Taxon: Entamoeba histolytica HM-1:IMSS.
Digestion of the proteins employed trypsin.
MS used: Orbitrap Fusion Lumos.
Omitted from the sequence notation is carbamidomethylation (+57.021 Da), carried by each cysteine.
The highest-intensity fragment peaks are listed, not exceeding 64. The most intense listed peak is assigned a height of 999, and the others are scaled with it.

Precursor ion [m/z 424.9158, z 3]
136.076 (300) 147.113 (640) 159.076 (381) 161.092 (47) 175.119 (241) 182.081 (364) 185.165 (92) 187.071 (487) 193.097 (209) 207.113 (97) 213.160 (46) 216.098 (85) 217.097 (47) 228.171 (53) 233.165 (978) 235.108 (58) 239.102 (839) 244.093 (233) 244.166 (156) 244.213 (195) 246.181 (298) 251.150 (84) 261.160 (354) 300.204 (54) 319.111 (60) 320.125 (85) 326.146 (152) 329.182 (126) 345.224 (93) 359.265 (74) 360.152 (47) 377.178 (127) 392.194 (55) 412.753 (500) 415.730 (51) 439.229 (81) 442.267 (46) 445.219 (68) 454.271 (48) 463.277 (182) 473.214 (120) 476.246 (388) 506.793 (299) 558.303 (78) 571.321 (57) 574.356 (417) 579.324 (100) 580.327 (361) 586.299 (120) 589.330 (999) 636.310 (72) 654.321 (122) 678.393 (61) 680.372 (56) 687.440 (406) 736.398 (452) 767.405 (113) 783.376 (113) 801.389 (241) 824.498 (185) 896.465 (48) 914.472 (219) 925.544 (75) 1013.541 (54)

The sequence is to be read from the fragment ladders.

The precursor sits at m/z 424.9158 with charge 3+, so the neutral mass is 1271.726 Da.

From a start of water plus a proton (19.018), the y ions read from the C-terminal end:
y1 147.113: +128.095 = K
y2 246.181: +99.068 = V
y3 359.265: +113.084 = L/I
y5 574.356: +215.091 = a gap consistent with N + T, or Q + S
y6 687.440: +113.084 = L/I
y7 824.498: +137.058 = H
y8 925.544: +101.046 = T
How far from the last y ion to MH+? 347.19 = a stretch that the mass alone does not identify

b ladder, read from the N-terminal end, beginning with a proton (1.007):
b2 261.160: +260.153 = a gap consistent with F + L/I
b? 586.299: +325.139 = a stretch that the mass alone does not identify
b? 914.472: +328.173 = a stretch that the mass alone does not identify
What remains between the final b ion and the whole peptide (MH+, less water)? 340.25 = a stretch that the mass alone does not identify

Given the precursor mass, the b ion at 261.160 and the y ion at 925.544 break bonds that are 87.04 apart: S

Result: [gap 260.153]STHL[gap 215.091]LVK, incomplete where a mass is shown. L = Leu or Ile.

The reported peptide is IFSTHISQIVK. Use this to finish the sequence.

IF accounts for the 260.153 gap (calc. 260.152).
SQ accounts for the 215.091 gap (calc. 215.091).
Calculated mass 1271.724 Da; observed 1271.726 Da.

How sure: high
Annotated peaks:
| m/z | ion |
|---|---|
| 233.165 | a2 |
| 147.113 | y1 |
| 412.753 | y7(2+) |
| 574.356 | y5 |
| 687.440 | y6 |
| 580.327 | y10(2+) |
| 261.160 | b2 |
| 506.793 | y9(2+) |
| 246.181 | y2 |
| 914.472 | b8 |
| 824.498 | y7 |
| 463.277 | y8(2+) |
| 244.166 | y4(2+) |
| 326.146 | int. STH |
| 329.182 | int. ISQ |
| 586.299 | b5 |
| 473.214 | int. FSTH |
| 207.113 | int. FS-28 |
| 185.165 | int. IV-28 |
| 216.098 | int. SQ |
| 251.150 | int. HI |
| 439.229 | int. STHI |
| 558.303 | a5 |
| 925.544 | y8 |
| 359.265 | y3 |
| 235.108 | int. FS |
| 571.321 | y10-18(2+) |
| 228.171 | y2-18 |
| 896.465 | b8-18 |
| 454.271 | y8-18(2+) |
| 217.097 | int. FS-18 |
| 442.267 | int. ISQI |
| 213.160 | int. IV |